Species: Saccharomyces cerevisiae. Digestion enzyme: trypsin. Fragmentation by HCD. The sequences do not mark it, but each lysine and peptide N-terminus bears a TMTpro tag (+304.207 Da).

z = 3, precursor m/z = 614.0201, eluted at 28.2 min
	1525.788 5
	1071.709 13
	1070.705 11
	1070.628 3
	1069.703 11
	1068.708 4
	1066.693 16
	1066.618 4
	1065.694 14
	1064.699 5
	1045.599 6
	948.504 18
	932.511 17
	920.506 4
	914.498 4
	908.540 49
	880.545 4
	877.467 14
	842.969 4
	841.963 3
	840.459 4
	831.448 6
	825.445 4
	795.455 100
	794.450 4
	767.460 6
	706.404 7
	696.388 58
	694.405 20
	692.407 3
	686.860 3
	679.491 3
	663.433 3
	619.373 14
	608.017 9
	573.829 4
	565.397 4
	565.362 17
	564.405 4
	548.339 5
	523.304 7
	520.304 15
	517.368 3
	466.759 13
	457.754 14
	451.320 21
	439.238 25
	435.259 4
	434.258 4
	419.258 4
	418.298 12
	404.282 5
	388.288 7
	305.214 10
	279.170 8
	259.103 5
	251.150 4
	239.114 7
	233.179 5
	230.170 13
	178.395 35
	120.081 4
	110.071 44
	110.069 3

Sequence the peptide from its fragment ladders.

Precursor: m/z 614.0201; charge: 3+; neutral mass: 1839.038 Da.

y series, read from the C-terminus, starting from water plus a proton (19.018):
y1 451.320: +432.302 = K(+304.21)
y2 565.362: +114.042 = N
y3 694.405: +129.043 = E
y5 932.511: +238.106 = a gap that could be H + T
Remaining mass between the last y ion and MH+: 907.53 = residues left unassigned

The b ladder begins at 1.007 (a proton) and is read from the N-terminus:
b1 418.298: +417.291 = L/I with the terminal +304.21
b3 696.388: +278.090 = a gap that could be D + Y, or F + M, or M + M(+15.99)
b4 795.455: +99.067 = V
b5 908.540: +113.085 = L/I
b6 1045.599: +137.059 = H

Given the precursor mass, the b ion at 1045.599 and the y ion at 694.405 break bonds that are 101.05 apart: T

These steps get as far as L(278.090 Da)VLHTENK, leaving the gaps open. L is written for L/I.

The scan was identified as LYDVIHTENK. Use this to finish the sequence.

- YD: calculated 278.090, observed 278.090
Its calculated mass is 1839.039 Da, and the precursor gives 1839.038.

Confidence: confident
Peak identities:
m/z 110.071: imm H
m/z 239.114: int. HT
m/z 251.150: int. IH
m/z 305.214: intact tag
m/z 418.298: b1
m/z 451.320: y1
m/z 457.754: y5-18^2
m/z 466.759: y5^2
m/z 523.304: b6^2
m/z 548.339: y2-17
m/z 565.362: y2
m/z 573.829: b7^2
m/z 608.017: parent-18^3
m/z 686.860: b9-17^2
m/z 694.405: y3
m/z 696.388: b3
m/z 767.460: a4
m/z 795.455: b4
m/z 880.545: a5
m/z 908.540: b5
m/z 914.498: y5-18
m/z 932.511: y5
m/z 1045.599: b6